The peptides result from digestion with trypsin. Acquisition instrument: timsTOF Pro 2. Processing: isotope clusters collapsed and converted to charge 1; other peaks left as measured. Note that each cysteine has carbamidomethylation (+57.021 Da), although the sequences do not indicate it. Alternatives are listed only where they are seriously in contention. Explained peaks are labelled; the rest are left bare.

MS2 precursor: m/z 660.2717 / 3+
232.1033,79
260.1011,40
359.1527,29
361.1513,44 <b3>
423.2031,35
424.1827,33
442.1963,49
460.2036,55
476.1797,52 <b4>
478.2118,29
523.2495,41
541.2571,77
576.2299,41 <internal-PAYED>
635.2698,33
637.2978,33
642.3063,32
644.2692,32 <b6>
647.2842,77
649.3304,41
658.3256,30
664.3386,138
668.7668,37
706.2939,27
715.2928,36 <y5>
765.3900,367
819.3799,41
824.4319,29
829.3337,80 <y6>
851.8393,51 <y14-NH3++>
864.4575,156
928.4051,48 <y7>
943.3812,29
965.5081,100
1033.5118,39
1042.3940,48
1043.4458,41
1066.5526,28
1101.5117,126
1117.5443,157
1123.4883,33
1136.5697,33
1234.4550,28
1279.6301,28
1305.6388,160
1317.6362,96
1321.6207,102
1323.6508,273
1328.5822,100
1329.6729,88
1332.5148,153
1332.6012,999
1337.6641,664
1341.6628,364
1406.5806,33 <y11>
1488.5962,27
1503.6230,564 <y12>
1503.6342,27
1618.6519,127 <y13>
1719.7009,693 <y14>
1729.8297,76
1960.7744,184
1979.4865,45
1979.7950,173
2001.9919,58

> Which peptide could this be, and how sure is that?
CVTDPAYEDVNNCHER
Chance of being right: 99%

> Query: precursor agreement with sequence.
Theoretical m/z = 660.2721, thus error = -0.6 ppm.

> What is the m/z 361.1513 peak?
The peak at m/z 361.1513 is b3: the first 3 residues (CVT), charge 1+.

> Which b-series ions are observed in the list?
b3, b4 and b6.